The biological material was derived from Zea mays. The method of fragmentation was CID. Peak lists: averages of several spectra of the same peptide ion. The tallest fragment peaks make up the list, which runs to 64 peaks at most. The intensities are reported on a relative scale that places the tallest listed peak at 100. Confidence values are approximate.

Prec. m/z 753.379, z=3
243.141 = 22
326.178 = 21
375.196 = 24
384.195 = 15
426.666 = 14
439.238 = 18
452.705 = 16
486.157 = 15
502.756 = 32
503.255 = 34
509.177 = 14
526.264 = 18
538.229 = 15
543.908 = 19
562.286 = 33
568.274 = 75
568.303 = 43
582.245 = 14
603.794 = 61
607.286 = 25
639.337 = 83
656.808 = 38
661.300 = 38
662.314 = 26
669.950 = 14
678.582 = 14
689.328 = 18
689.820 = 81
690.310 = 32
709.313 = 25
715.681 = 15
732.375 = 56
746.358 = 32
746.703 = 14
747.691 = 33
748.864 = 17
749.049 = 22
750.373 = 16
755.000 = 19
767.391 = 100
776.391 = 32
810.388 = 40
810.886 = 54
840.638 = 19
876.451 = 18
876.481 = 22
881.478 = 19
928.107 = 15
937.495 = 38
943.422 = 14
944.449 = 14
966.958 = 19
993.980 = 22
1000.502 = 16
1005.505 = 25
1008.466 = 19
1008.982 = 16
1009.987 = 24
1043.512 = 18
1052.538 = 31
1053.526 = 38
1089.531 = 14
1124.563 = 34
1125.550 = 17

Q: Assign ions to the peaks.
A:
326.178,y3
568.303,y5
639.337,y6
767.391,y7
384.195,y7^2
937.495,y9
1052.538,y10
562.286,y11^2
1008.466,y19^2
243.141,b2
776.391,b7
502.756,b9^2
568.274,b10^2
603.794,b11^2
661.300,b12^2
689.820,b13^2
746.358,b14^2
810.388,b15^2
966.958,b18^2
750.373,y7-NH3
375.196,y7-H2O^2
993.980,b19-NH3^2
1043.512,b20-NH3^2
747.691,p-NH3^3
503.255,b9^2 isotope
690.310,b13^2 isotope
810.886,b15^2 isotope
1008.982,y19^2 isotope
1053.526,y10 isotope

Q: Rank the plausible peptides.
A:
1. NKPDHALVEMADGLQAELAVH - 0.99

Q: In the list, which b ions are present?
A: b2, b7, b9, b10, b11, b12, b13, b14, b15 and b18.

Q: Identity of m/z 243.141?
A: Peak at m/z 243.141, assigned b2: the first 2 residues (NK), charge 1+.

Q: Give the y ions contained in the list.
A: y3, y5, y6, y7, y9, y10, y11 and y19.

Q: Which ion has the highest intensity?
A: The ion y7 gives the peak at m/z 767.391; it corresponds to the last 7 residues (QAELAVH), charge 1+.